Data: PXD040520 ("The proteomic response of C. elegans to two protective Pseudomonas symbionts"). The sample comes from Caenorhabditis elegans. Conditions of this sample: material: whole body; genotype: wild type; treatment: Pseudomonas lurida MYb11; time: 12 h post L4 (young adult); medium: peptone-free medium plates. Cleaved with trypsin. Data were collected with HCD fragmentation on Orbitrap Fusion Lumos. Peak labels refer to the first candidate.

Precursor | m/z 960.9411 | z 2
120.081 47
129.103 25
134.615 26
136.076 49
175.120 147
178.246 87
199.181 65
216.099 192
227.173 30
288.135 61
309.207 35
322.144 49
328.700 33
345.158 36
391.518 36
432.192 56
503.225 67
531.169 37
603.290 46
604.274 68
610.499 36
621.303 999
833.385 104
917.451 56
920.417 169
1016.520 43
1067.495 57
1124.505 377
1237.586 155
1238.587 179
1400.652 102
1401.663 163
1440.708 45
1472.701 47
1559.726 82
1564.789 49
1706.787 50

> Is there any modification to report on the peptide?
No, there is none to report.

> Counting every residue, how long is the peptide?
17 residues.

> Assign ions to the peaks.
y1 175.120 | y5 621.303 | y7 833.385 | y8 920.417 | y9 1067.495 | y10 1124.505 | y11 1237.586 | y12 1400.652 | b2 216.099 | y5-H2O 603.290 | y5-NH3 604.274 | b3-H2O 345.158 | b4-H2O 432.192 | b5-H2O 503.225 | int SAY 322.144 | immonium F 120.081 | immonium Y 136.076 | y11+i 1238.587 | y12+i 1401.663

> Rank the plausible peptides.
SQFSAYLGFSPDPSFDR 0.99

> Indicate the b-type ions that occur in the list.
b2.

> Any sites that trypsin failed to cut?
The peptide contains none.

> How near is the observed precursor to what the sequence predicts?
Error -0.7 ppm vs. calculated m/z 960.9418.